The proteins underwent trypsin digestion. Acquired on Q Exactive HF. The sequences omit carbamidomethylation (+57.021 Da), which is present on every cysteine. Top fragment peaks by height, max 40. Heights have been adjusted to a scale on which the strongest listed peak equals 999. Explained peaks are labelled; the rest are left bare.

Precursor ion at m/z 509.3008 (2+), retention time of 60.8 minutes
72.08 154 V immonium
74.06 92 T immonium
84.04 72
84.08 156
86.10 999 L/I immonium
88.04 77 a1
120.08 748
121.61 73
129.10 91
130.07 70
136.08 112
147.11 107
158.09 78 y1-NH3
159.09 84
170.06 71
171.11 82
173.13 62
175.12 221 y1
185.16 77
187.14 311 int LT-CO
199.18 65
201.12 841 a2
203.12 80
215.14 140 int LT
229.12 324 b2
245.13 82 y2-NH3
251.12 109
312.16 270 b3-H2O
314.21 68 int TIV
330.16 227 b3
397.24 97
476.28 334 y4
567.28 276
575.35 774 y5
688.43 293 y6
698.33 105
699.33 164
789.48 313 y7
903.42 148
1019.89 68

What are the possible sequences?
DLTIVTLSR, 99%